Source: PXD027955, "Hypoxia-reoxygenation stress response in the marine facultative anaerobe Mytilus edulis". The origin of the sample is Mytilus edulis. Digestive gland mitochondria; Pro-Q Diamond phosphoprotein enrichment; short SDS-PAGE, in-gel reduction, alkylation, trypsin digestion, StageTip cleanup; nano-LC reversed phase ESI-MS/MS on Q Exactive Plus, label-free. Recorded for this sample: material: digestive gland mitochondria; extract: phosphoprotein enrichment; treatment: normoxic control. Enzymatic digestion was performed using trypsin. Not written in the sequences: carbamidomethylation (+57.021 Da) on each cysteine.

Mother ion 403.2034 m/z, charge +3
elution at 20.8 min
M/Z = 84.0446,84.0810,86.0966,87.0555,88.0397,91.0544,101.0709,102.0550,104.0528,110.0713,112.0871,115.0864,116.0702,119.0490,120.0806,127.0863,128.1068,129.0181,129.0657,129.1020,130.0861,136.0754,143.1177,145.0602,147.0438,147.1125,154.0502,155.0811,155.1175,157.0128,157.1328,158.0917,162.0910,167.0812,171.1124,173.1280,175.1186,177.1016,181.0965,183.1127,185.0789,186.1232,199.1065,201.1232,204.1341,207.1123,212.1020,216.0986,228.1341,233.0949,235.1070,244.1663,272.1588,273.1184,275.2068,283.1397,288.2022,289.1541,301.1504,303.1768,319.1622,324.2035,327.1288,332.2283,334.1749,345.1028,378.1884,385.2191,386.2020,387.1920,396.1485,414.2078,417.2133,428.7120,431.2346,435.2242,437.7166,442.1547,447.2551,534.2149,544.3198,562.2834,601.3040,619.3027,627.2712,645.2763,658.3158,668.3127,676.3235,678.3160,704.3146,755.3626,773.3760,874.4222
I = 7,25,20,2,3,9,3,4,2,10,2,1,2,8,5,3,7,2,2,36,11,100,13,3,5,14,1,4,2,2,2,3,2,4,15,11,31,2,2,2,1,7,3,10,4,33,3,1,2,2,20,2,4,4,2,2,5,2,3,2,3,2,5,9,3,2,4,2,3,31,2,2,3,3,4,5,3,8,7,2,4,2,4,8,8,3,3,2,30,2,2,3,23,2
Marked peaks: [(147.11, "y1 +K"), (275.21, "y2 +K"), (332.23, "y3 +G"), (447.26, "y4 +D"), (562.28, "y5 +D"), (619.30, "y6 +G"), (676.32, "y7 +G"), (773.38, "y8 +P"), (387.19, "y8^2"), (874.42, "y9 +T"), (437.72, "y9^2"), (235.11, "b2 +YA"), (334.17, "b3 +V"), (435.22, "b4 +T"), (129.10, "y1-18"), (130.09, "y1-17"), (301.15, "y6-18^2"), (658.32, "y7-18"), (755.36, "y8-18"), (378.19, "y8-18^2"), (428.71, "y9-18^2"), (417.21, "b4-18"), (207.11, "a2"), (127.09, "PG-28 internal"), (143.12, "AV-28 internal"), (155.08, "PG internal"), (171.11, "AV internal"), (173.13, "VT-28 internal"), (181.10, "TP-18 internal"), (183.11, "VT-18 internal"), (186.12, "GK internal"), (199.11, "TP internal"), (201.12, "VT internal"), (212.10, "PGG internal"), (272.16, "AVT internal"), (327.13, "PGGD internal"), (345.10, "GGDD internal"), (442.15, "PGGDD internal"), (84.08, "immonium K-17"), (88.04, "immonium D"), (136.08, "immonium Y")]
Putative peptide: YAVTPGGDDGKK
Conf.: near certain
Could also be: none
Modifications: none; Chemical formula: C52H82N14O19; Calculated monoisotopic mass: 1206.5881 Da; Precursor error: +0.3 ppm; Share of listed intensity explained: 69%; Bond coverage: 10 of 11; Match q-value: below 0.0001; Residues the ladder does not order: Y1-A2